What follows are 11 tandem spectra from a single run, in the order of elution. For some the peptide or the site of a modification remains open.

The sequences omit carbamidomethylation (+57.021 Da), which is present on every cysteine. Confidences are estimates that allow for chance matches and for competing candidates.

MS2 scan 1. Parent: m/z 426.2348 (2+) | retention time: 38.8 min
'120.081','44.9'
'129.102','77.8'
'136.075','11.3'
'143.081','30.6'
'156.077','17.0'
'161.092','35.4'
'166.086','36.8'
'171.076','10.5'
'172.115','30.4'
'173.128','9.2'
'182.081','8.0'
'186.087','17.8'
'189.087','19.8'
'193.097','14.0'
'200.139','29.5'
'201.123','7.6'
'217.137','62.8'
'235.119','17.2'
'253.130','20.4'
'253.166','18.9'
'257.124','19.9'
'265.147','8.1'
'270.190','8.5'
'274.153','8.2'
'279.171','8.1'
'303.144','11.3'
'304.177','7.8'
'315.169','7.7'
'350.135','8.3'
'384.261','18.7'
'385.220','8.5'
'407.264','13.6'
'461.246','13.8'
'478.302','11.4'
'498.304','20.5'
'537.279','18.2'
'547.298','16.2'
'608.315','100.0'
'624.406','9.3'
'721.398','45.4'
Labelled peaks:
y1 166.086
y2 279.171
y3 407.264
y4 478.302
b2 189.087
b2-H2O 171.076
a2 161.092
int NAA 257.124
int AAKI 384.261
int NAAK 385.220
imm. F 120.081
Candidate sequences:
#1 STNAAKIF (prob. 85%)
Elemental formula: C38H62N10O12 | Bond coverage: 5 of 7 | Neutral mass: 850.455 Da

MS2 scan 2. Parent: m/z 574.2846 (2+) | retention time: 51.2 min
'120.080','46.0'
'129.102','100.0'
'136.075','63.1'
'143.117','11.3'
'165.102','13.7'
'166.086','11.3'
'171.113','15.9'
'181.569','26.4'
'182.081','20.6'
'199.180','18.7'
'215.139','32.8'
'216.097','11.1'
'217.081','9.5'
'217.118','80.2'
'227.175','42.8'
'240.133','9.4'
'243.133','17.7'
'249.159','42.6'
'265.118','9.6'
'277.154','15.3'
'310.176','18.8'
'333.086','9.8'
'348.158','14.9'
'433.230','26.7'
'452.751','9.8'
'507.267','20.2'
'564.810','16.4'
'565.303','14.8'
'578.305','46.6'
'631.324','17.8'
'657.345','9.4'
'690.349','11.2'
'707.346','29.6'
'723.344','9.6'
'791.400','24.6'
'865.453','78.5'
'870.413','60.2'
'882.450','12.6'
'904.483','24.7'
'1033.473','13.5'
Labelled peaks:
y1 166.086
y4 507.267
y5 578.305
y6 707.346
y7 870.413
y8 1033.473
b2 277.154
a2 249.159
imm. F 120.080
imm. Y 136.075
Candidate sequences:
#1 LYYEAGQRF as its M+1 isotope (prob. 99%)
Elemental formula: C54H75N13O15 | Bond coverage: 6 of 8 | Neutral mass: 1146.555 Da (M+1 peak)

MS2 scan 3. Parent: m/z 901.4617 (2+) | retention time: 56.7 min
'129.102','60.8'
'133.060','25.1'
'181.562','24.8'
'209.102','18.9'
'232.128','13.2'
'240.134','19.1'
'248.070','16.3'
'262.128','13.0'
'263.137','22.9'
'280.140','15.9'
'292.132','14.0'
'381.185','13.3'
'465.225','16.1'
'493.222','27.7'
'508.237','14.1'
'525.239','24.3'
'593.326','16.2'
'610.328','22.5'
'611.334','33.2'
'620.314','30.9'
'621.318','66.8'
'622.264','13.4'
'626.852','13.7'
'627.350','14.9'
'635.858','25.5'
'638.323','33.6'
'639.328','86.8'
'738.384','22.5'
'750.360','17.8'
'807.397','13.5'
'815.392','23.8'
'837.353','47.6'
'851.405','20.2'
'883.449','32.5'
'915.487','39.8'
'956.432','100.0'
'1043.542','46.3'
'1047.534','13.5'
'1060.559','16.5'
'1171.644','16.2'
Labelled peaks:
y8++ 508.237
b8 915.487
b9 1043.542
b10 1171.644
b11++ 635.858
b11-H2O++ 626.852
b11-NH3++ 627.350
Candidate sequences:
#1 RTVTINTEQKVSDFY as its M+1 isotope (prob. 70%)
Neutral mass: 1800.909 Da (M+1 peak)

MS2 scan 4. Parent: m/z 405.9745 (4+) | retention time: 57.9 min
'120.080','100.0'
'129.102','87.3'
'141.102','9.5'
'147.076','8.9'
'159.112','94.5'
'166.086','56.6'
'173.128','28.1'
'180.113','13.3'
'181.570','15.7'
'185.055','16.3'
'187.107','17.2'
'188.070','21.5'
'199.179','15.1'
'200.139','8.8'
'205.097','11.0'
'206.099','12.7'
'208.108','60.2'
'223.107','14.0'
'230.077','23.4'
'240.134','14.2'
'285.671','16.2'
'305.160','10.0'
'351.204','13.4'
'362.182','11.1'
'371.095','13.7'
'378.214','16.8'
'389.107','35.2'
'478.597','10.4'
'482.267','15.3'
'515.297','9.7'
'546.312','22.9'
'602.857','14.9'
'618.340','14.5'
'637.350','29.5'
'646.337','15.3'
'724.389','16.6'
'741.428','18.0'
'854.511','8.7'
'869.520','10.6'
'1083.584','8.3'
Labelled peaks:
y1 166.086
y2 223.107
y3 351.204
y8++ 482.267
y9++ 546.312
y10++ 602.857
y12+++ 478.597
b2 187.107
y2-H2O 205.097
a2 159.112
imm. F 120.080
Candidate sequences:
#1 SVDNLKLRDVEKGF as its M+1 isotope (prob. 99%)
Elemental formula: C71H118N20O23 | Bond coverage: 7 of 13 | Neutral mass: 1619.869 Da (M+1 peak)

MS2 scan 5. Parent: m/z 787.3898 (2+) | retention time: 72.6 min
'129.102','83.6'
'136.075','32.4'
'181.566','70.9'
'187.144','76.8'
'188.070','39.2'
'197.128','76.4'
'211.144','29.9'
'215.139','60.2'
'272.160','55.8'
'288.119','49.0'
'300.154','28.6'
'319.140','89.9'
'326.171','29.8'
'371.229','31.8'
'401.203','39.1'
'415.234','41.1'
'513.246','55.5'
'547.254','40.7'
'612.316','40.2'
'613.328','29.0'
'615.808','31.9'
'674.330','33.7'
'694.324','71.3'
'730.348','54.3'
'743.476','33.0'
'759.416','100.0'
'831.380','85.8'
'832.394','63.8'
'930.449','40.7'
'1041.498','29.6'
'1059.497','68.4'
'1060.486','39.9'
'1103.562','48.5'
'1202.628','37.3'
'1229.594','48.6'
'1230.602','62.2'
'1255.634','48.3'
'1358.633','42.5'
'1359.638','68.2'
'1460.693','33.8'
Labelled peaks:
y2 319.140
y4 547.254
y5 694.324
y6 831.380
y7 930.449
y8 1059.497
y10 1229.594
y11 1358.633
y12++ 730.348
b2 215.139
b4 401.203
y8-H2O 1041.498
b2-H2O 197.128
b3-H2O 326.171
a2 187.144
int TEG 288.119
int EGL 300.154
int EVHF 513.246
imm. Y 136.075
y10 M+1 1230.602
y11 M+1 1359.638
Candidate sequences:
#1 ITEGLEVHFVEHY as its M+1 isotope (prob. 99%)
Elemental formula: C73H105N17O22 | Bond coverage: 10 of 12 | Neutral mass: 1572.765 Da (M+1 peak)

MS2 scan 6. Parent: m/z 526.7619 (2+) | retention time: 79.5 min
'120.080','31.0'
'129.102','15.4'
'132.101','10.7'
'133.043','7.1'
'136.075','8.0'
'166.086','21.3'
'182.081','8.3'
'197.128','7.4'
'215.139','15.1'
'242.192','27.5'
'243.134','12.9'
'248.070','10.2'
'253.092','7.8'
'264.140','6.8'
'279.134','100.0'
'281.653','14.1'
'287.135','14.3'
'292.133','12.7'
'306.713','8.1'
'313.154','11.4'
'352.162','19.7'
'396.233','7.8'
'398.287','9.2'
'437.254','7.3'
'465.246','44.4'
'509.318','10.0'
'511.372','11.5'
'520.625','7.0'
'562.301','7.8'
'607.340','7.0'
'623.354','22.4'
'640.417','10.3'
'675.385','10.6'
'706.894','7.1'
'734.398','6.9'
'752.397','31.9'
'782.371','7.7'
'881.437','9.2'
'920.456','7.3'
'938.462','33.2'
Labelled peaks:
y1 182.081
y2 279.134
b2 243.134
a2 215.139
int TGQ 287.135
imm. Y 136.075
Candidate sequences:
#1 ELMTGQLPY as its M+1 isotope (prob. 40%)
Neutral mass: 1051.509 Da (M+1 peak)

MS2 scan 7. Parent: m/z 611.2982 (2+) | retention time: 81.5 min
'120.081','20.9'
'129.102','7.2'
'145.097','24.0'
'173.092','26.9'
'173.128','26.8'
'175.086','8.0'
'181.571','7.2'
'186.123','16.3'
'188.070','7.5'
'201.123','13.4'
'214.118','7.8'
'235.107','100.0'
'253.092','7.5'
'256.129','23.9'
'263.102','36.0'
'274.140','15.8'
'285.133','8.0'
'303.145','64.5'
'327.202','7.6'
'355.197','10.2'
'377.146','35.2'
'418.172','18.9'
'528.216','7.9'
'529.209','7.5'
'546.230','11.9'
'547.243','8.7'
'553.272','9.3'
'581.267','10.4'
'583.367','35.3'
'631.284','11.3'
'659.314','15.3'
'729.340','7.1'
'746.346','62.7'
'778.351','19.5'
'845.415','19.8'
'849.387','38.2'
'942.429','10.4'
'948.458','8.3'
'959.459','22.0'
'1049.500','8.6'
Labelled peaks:
y2 303.145
y5 631.284
y6 778.351
y7 849.387
y8 948.458
y9 1049.500
b2 173.092
b3 274.140
y2-H2O 285.133
b3-H2O 256.129
b4-H2O 355.197
a2 145.097
int FDN 377.146
imm. F 120.081
Candidate sequences:
#1 TATVAFDNVHF (prob. 99%)
Elemental formula: C56H80N14O17 | Bond coverage: 6 of 10 | Neutral mass: 1220.582 Da

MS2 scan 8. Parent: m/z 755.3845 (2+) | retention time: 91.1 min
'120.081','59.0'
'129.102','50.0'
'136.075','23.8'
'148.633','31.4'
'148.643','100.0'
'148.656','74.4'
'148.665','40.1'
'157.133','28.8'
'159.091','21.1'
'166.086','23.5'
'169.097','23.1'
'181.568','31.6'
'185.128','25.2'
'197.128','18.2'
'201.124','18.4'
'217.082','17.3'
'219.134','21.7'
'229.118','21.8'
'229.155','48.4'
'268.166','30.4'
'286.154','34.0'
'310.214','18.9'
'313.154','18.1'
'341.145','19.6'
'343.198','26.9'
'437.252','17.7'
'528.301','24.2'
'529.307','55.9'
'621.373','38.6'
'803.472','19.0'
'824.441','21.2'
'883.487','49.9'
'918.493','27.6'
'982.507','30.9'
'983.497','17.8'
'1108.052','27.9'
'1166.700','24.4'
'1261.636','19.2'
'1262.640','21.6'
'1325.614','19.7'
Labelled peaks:
y3 437.252
y5 621.373
y8 982.507
b2 185.128
y7-CH4SO 803.472
y11-CH4SO 1261.636
a2 157.133
imm. Y 136.075
y11-CH4SO M+1 1262.640
Candidate sequences:
#1 ALDDLDM(ox)VAIVRY (prob. 65%)
Neutral mass: 1508.754 Da

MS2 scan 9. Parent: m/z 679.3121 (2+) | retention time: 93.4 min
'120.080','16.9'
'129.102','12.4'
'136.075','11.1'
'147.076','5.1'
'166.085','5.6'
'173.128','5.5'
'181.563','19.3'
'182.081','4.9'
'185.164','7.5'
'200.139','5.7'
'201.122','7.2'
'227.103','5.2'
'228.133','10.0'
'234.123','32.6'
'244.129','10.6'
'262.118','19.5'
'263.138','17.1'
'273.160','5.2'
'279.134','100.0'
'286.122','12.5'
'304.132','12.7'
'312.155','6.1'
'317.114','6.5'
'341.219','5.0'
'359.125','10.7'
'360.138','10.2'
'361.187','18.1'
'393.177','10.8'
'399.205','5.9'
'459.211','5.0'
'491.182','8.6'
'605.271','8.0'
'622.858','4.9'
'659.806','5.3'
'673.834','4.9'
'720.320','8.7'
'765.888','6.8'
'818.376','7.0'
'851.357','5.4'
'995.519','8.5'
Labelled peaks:
y1 182.081
y2 279.134
y3 393.177
b2 262.118
b3 361.187
b6 720.320
b7 851.357
a2 234.123
int VT-CO 173.128
int IN-CO 200.139
int VT 201.122
int IN 228.133
int TEE 360.138
int VTEE 459.211
int TEEM 491.182
imm. F 120.080
imm. Y 136.075
Candidate sequences:
#1 NFVTEEMINPY as its M+1 isotope (prob. 99%)
Elemental formula: C61H89N13O20S | Bond coverage: 7 of 10 | Neutral mass: 1356.610 Da (M+1 peak)

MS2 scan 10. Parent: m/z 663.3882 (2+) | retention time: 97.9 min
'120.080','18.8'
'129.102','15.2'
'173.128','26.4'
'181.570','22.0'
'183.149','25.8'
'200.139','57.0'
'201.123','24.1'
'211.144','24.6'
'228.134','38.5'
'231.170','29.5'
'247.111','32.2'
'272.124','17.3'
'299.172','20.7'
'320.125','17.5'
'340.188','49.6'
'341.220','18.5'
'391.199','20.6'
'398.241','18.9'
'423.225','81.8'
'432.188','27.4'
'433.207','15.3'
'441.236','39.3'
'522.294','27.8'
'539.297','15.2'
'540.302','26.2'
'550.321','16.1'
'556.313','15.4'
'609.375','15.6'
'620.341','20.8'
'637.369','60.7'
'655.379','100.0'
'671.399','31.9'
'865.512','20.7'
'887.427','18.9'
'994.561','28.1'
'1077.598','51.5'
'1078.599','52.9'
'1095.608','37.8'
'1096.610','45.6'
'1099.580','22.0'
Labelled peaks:
y2 231.170
y6 671.399
b5 556.313
b6 655.379
b8 865.512
b9 994.561
b10 1095.608
b6-H2O 637.369
b10-H2O 1077.598
b10-H2O++ 539.297
int GQL 299.172
int PLE 340.188
int QLV 341.220
int GQLV 398.241
int PLET 441.236
int PLETV 540.302
b10-H2O M+1 1078.599
b10 M+1 1096.610
Candidate sequences:
#1 EKGQLVPLETVL (prob. 90%)
Elemental formula: C60H104N14O19 | Bond coverage: 5 of 11 | Neutral mass: 1324.762 Da

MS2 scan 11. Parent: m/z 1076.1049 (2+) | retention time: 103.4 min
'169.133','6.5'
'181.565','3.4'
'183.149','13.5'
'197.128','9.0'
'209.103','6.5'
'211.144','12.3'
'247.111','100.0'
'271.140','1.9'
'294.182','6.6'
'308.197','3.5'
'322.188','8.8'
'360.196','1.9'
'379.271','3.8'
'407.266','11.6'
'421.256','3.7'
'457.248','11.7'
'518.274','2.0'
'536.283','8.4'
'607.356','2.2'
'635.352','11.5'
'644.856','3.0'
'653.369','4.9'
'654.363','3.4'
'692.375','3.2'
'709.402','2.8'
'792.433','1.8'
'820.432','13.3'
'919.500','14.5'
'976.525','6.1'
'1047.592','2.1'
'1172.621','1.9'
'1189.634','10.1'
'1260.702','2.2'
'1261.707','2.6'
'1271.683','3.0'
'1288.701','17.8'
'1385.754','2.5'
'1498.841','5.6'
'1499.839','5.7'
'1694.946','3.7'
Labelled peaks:
y2 247.111
y3 360.196
y4 457.248
y6 653.369
b2 209.103
b3 322.188
b4 421.256
b5 536.283
b6 635.352
b7 692.375
b8 820.432
b9 919.500
b10 976.525
b12 1189.634
b13 1288.701
b13++ 644.856
b14 1385.754
b15 1498.841
b17 1694.946
y15-NH3 1499.839
b5-H2O 518.274
b13-NH3 1271.683
a6 607.356
a8 792.433
a13 1260.702
int VP-CO 169.133
int PI-CO 183.149
int VP 197.128
int PI 211.144
int GVN 271.140
int PVP 294.182
int PIP 308.197
int VPIP 407.266
a13 M+1 1261.707
Candidate sequences:
#1 AHLVDVGQVGVNVPIPVPLPM (prob. 99%)
Elemental formula: C99H163N25O26S | Bond coverage: 16 of 20 | Neutral mass: 2150.195 Da

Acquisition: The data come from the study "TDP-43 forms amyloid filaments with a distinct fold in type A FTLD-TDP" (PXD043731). The specimen is from Homo sapiens. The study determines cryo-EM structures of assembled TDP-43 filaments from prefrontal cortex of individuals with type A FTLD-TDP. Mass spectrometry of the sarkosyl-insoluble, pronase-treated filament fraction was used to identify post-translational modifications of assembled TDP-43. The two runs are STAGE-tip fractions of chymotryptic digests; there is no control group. Digest: chymotrypsin. Instrument: Orbitrap Eclipse (fragmentation by HCD).